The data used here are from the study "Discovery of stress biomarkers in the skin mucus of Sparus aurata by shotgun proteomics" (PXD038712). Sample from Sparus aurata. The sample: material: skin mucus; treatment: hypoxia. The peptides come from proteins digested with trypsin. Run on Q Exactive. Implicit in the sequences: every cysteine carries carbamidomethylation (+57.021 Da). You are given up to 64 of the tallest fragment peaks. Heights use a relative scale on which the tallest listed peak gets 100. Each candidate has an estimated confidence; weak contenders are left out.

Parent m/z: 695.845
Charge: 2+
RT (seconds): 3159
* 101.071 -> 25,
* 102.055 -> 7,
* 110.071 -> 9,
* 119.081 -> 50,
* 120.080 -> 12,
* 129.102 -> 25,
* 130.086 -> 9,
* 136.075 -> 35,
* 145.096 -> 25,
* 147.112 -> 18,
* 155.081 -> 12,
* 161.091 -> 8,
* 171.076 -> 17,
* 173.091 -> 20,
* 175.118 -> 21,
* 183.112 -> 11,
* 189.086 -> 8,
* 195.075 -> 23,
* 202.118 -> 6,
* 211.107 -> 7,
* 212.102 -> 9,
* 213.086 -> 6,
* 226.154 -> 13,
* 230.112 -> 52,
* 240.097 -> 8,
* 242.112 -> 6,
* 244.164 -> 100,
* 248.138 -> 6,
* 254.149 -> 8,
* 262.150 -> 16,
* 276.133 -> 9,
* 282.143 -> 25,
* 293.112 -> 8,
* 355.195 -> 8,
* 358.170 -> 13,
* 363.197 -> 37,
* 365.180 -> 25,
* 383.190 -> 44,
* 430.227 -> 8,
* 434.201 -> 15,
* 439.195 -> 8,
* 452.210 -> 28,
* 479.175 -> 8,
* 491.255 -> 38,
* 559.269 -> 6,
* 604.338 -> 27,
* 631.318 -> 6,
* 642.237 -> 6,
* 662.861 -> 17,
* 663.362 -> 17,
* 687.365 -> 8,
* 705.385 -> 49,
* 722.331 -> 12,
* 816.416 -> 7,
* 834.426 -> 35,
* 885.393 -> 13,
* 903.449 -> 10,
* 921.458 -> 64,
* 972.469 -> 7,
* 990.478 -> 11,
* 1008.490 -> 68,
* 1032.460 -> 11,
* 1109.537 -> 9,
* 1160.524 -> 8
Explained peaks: 175.118 = y1 +R; 262.150 = y2 +S; 363.197 = y3 +T; 491.255 = y4 +Q; 604.338 = y5 +L; 705.385 = y6 +T; 834.426 = y7 +E; 921.458 = y8 +S; 1008.490 = y9 +S; 1109.537 = y10 +T; 211.107 = b2 +[Gln->pyro-Glu]-QV; 282.143 = b3 +A; 383.190 = b4 +T; 816.416 = y7-H2O; 903.449 = y8-H2O; 990.478 = y9-H2O; 631.318 = y12-H2O(2+); 365.180 = b4-H2O; 452.210 = b5-H2O; 183.112 = a2; 254.149 = a3; 355.195 = a4; 145.096 = int. AT-CO; 155.081 = int. AT-H2O; 161.091 = int. TS-CO; 171.076 = int. TS-H2O; 173.091 = int. AT; 189.086 = int. TS; 101.071 = immonium Q; 102.055 = immonium E
Interpretation: [Gln->pyro-Glu]-QVATSSETLQTSR, probability 0.99
Mods: cyclisation to pyroglutamate on the N-terminus
Chemical formula: C56H95N17O24
Calculated monoisotopic mass: 1389.6736 Da
Backbone bonds with an ion: 11 of 12
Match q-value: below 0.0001
Protein's organism: Sparus aurata
Neutral mass: 1389.675 Da
Stretches of unproven order: Q1-V2
Probable co-eluting peptide: TQQFYYEADPK (2+), giving 147.112 = y1; 230.112 = b2; 244.164 = y2; 358.170 = b3; 430.227 = y4; 559.269 = y5; 722.331 = y6; 885.393 = y7; 1032.460 = y8; 1160.524 = y9